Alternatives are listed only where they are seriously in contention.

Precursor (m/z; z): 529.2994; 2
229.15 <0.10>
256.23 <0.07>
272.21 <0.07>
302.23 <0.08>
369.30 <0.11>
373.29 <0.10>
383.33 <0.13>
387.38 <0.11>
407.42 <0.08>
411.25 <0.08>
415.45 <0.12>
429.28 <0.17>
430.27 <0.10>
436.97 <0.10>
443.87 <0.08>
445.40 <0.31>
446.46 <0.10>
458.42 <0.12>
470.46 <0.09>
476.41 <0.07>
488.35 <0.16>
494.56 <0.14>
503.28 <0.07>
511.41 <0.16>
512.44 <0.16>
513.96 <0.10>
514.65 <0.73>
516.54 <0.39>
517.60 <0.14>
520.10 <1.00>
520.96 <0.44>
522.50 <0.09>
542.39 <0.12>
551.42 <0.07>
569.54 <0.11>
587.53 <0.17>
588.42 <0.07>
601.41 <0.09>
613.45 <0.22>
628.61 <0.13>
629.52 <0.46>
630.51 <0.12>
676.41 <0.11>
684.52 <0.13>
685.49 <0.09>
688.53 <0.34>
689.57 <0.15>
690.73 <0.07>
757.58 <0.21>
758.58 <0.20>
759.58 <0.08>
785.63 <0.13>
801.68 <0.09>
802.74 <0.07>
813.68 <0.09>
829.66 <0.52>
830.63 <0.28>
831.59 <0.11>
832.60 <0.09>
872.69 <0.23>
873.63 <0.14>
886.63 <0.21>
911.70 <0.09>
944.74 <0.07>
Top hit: LDAELAGLQK
How sure: 99%
Modified residues: none | Precursor error: +2.6 ppm | Explained intensity: 43% | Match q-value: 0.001
Ion assignments:
m/z 445.40: y4
m/z 516.54: y5
m/z 629.52: y6
m/z 758.58: y7
m/z 829.66: y8
m/z 415.45: y8²⁺
m/z 944.74: y9
m/z 229.15: b2
m/z 429.28: b4
m/z 542.39: b5
m/z 613.45: b6
m/z 911.70: b9
m/z 411.25: b4-H2O
m/z 272.21: a3
m/z 520.10: precursor-H2O²⁺
m/z 446.46: y4 iso1
m/z 517.60: y5 iso1
m/z 630.51: y6 iso1
m/z 759.58: y7 iso1
m/z 830.63: y8 iso1

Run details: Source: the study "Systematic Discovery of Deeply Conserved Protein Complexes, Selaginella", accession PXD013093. organism=Selaginella moellendorffii. The sample: run type: fraction series; material: green tissue; extract: native protein extract, size exclusion chromatography; fraction: SEC fraction 05. The sample was digested using trypsin. Spectrometer: Orbitrap Fusion Lumos. Fragment tolerance: 0.5 m/z.